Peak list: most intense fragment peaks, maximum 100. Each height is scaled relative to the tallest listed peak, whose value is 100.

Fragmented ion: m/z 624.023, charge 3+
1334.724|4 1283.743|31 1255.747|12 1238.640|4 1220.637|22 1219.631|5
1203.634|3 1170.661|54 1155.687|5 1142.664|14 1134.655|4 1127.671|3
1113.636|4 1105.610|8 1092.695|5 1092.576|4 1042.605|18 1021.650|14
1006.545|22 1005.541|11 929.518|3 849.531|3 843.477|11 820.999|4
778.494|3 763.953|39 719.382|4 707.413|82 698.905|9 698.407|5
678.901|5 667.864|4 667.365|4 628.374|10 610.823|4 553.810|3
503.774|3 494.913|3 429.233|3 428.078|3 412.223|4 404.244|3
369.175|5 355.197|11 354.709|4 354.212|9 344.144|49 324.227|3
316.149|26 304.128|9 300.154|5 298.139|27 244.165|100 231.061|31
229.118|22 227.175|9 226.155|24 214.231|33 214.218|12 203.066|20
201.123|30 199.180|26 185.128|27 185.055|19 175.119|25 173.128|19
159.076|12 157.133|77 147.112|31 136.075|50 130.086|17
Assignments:
147.112	y1 +K
244.165	y2 +P
1021.650	y9
1092.695	y10 +A
1255.747	y11 +Y
628.374	y11²⁺
678.901	y12²⁺ +T
707.413	y13²⁺ +G
763.953	y14²⁺ +I
231.061	b2 +DD
344.144	b3 +I
130.086	y1-NH3
226.155	y2-H2O
354.212	y3-H2O
355.197	y3-NH3
698.407	y13-H2O²⁺
698.905	y13-NH3²⁺
203.066	a2
316.149	a3
159.076	internal-GT
199.180	internal-II-CO
201.123	internal-DI-CO
227.175	internal-II
229.118	internal-DI
324.227	internal-PLL
136.075	Imm-Y
Call: DDIIGTYAGLRPLLQPK - 99%
Modified residues: none
Monoisotopic mass: 1869.0360 Da
Share of listed intensity explained: 55%
Bond coverage: 9 of 16
Observed mass: 1869.047 Da
Order not fixed by the main ion series: G9-Q15

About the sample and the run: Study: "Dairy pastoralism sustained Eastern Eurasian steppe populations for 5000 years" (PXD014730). Recorded for this sample: organism: Homo sapiens (ancient); material: dental calculus; extract: demineralized, SP3 protein extraction. The peptides result from digestion with trypsin. Instrument | Q Exactive.